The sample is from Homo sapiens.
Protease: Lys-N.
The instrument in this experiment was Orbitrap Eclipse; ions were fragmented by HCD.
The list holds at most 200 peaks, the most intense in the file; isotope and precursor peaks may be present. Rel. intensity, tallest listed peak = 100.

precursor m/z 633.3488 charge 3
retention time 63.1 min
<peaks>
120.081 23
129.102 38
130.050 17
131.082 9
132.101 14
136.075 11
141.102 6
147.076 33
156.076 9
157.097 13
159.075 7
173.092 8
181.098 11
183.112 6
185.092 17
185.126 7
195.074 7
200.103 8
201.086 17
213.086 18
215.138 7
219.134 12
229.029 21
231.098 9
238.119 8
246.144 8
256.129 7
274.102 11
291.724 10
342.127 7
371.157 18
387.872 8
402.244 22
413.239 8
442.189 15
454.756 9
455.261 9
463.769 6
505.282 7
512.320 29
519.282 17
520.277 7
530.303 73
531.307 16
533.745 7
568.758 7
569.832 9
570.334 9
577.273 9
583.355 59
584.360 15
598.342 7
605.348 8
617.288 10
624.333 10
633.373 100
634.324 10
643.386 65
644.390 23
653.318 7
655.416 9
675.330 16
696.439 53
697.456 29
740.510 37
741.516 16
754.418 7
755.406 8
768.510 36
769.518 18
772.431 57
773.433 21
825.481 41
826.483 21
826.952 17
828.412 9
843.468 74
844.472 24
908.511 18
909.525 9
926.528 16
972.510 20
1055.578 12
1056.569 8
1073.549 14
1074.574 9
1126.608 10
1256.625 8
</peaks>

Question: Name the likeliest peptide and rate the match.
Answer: KAQALAIETEAELQRVQ (0.99)

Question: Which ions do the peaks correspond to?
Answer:
ion	m/z
y1-NH3	130.050
y1	147.076
int EA-CO	173.092
b2-NH3	183.112
int AQ	200.103
int EA	201.086
int ET-H2O	213.086
int ET	231.098
y2	246.144
y3	402.244
b8++	413.239
b9-H2O++	454.756
b9-NH3++	455.261
b9++	463.769
b5	512.320
b10-H2O++	519.282
y4	530.303
y4 isotope	531.307
b6	583.355
b6 isotope	584.360
y5	643.386
y5 isotope	644.390
b7	696.439
y6-H2O	754.418
y6-NH3	755.406
y6	772.431
y6 isotope	773.433
b8	825.481
b8 isotope	826.483
b15++	826.952
y7	843.468
y7 isotope	844.472
b9-H2O	908.511
b9	926.528
y8	972.510
b10	1055.578
y9	1073.549
b11	1126.608

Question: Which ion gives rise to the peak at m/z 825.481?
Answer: m/z 825.481 is due to b8, that is, the first 8 residues (KAQALAIE), charge 1+.

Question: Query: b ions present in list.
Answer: b5, b6, b7, b8, b9, b10, b11 and b15.

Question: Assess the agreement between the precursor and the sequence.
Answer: The calculated m/z equals 633.3496; accordingly, the error equals -1.2 ppm.